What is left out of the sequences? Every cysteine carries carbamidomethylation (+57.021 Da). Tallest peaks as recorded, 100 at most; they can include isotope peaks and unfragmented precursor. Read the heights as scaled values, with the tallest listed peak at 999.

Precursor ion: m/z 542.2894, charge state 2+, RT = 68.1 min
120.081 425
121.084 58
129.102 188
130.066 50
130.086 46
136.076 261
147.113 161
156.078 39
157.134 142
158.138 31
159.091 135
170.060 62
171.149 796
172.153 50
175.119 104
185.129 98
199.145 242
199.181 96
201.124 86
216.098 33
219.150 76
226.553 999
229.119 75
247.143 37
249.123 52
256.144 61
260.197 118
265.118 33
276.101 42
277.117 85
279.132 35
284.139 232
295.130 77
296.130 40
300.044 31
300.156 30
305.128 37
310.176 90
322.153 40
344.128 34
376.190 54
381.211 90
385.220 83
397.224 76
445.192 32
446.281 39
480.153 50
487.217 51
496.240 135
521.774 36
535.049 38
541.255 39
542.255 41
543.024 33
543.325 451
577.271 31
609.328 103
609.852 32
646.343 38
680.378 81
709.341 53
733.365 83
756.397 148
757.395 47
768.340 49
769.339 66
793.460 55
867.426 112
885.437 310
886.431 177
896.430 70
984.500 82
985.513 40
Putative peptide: VVEFLDAYK (prob. 99%)
Modifications: none; Calculated monoisotopic mass: 1082.5648 Da; Mass error: -0.5 ppm; Neutral mass: 1082.564 Da; Order taken from the database: none
Peak labels: imm(F) at 120.081, imm(F) 13C at 121.084, y1-H2O at 129.102, y1-NH3 at 130.086, imm(Y) at 136.076, y1 at 147.113, a2 at 171.149, a2 13C at 172.153, b2 at 199.145, internal VE-CO at 201.124, internal VE at 229.119, internal EF-CO at 249.123, internal EF at 277.117, internal LDA at 300.156, y2 at 310.176, internal VEF at 376.190, y3 at 381.211, y4 at 496.240, y5 at 609.328, y6 at 756.397, y6 13C at 757.395, y7-H2O at 867.426, y7 at 885.437, y8 at 984.500

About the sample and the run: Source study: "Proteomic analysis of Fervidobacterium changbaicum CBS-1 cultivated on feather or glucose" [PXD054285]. The sample was taken from Fervidobacterium changbaicum. Sample conditions: strain: CBS-1; genome: CP026721. The enzyme used for digestion was trypsin. The mass spectrometer was Orbitrap Exploris 480.